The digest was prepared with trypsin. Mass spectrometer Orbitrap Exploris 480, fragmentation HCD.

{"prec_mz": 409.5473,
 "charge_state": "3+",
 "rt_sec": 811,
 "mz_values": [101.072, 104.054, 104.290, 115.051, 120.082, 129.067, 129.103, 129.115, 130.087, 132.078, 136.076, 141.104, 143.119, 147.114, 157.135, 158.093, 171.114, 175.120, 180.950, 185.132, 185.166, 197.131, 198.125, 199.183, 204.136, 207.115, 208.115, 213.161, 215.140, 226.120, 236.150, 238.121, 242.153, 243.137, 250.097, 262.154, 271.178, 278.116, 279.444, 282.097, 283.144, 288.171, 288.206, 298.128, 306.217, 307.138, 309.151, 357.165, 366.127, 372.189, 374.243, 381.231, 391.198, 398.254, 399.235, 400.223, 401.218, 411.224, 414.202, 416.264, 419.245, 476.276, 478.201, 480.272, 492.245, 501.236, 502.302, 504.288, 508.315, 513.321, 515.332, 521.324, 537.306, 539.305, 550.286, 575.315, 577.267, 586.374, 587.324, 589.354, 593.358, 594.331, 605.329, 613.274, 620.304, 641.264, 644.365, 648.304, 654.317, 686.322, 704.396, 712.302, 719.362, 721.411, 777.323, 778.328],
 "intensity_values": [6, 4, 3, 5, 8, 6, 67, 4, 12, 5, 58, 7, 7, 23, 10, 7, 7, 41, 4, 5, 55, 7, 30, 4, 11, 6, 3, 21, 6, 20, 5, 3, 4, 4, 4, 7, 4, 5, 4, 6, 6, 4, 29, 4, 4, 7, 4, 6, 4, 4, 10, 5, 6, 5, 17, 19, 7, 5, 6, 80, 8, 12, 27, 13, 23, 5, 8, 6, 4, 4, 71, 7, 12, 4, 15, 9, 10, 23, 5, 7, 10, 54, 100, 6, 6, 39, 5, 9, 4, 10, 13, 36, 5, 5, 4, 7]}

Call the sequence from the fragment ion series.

A neutral mass of 1225.620 Da follows from the precursor at m/z 409.5473 with charge 3+.

Reading the y ions from the C-terminus, with water plus a proton (19.018) as the start:
y1 175.120: +156.102 = R
y2 288.206: +113.086 = L/I
y3 416.264: +128.058 = Q
y4 515.332: +99.068 = V
y5 586.374: +71.042 = A
End of the y ladder to MH+: 640.25 = unidentified residues

b series, reading in from the N-terminus, initial value a proton (1.007):
b? 478.201: +477.194 = unidentified residues
b? 641.264: +163.063 = Y
b? 712.302: +71.038 = A

What the steps support is [477.194]YAVQLR; they leave the rest open. Mass does not tell L from I, so L stands for either.

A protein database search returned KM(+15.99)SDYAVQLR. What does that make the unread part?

KM(+15.99)SD weighs 477.189, for the gap of 477.194.
Its calculated mass is 1225.613 Da, and the precursor gives 1225.620.

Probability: 0.99
Marked peaks: immonium Q (101.072) | immonium M (104.054) | immonium R (129.115) | immonium Y (136.076) | y1-NH3+ (158.093) | y1+ (175.120) | y2-NH3+ (271.178) | y2+ (288.206) | y3-H2O+ (398.254) | y3-NH3+ (399.235) | b4-CH4SO+ (414.202) | y3+ (416.264) | b4+ (478.201) | y4+ (515.332) | b5-CH4SO+ (577.267) | y5+ (586.374) | b5+ (641.264) | b6-CH4SO+ (648.304) | b6+ (712.302)